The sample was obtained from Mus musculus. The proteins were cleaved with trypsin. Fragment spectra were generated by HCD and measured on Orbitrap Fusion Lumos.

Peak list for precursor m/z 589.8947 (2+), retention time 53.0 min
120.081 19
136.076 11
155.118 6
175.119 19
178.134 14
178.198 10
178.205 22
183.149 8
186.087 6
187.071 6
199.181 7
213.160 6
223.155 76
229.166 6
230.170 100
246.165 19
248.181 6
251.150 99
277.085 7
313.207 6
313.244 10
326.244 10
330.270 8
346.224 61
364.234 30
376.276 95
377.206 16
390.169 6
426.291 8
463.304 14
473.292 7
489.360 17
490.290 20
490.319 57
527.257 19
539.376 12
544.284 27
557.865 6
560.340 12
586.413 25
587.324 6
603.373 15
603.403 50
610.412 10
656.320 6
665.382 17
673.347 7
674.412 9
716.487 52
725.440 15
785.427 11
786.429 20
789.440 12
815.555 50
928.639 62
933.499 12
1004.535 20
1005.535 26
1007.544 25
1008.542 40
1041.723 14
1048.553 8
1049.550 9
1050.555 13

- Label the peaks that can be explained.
  376.276 -> y1 +K[TMT6plex], 490.319 -> y2 +N, 603.403 -> y3 +I, 716.487 -> y4 +L, 815.555 -> y5 +V, 928.639 -> y6 +I, 1041.723 -> y7 +L, 251.150 -> b2 +HL, 364.234 -> b3 +I, 463.304 -> b4 +V, 473.292 -> y2-NH3, 346.224 -> b3-H2O, 223.155 -> a2, 213.160 -> int. IV, 326.244 -> int. LIV, 230.170 -> intact tag

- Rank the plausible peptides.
  HLIVLINK[TMT6plex] - very high

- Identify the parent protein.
  Eukaryotic peptide chain release factor GTP-binding subunit ERF3A (Gspt1, Q8R050), residues 351 to 358.

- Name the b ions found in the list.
  b2, b3 and b4.

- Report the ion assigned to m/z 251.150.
  The signal at m/z 251.150 is annotated b2: the first 2 residues (HL), charge 1+.

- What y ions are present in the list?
  y1, y2, y3, y4, y5, y6 and y7.